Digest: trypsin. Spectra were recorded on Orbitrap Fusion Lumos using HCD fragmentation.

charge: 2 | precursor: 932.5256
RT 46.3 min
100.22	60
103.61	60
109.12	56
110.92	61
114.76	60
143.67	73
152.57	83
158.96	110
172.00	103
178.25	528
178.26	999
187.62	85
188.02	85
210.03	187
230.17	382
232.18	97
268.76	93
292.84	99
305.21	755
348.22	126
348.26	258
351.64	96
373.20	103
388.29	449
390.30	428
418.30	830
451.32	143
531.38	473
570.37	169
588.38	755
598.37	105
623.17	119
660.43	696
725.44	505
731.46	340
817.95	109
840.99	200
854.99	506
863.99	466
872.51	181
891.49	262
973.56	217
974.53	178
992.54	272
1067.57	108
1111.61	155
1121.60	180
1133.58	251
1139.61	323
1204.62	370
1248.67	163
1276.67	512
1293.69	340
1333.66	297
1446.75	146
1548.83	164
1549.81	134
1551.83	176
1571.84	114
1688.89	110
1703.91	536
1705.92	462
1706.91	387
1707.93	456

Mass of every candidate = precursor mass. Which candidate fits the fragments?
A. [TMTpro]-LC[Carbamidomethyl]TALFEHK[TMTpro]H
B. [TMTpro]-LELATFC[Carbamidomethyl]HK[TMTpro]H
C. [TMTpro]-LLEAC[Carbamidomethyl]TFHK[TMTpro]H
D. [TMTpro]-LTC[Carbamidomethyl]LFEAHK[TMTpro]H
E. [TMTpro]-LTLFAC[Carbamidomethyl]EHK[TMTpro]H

C, sequence [TMTpro]-LLEAC[Carbamidomethyl]TFHK[TMTpro]H.

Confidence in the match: high, 99%
Annotation: 588.38 y2 | 725.44 y3 | 872.51 y4 | 973.56 y5 | 1133.58 y6 | 1204.62 y7 | 1333.66 y8 | 1446.75 y9 | 418.30 b1 | 531.38 b2 | 660.43 b3 | 731.46 b4 | 891.49 b5 | 992.54 b6 | 1139.61 b7 | 1276.67 b8 | 854.99 b9^2 | 570.37 y2-H2O | 974.53 b6-H2O | 1121.60 b7-H2O | 390.30 a1 | 1111.61 a7 | 1248.67 a8 | 305.21 cleaved tag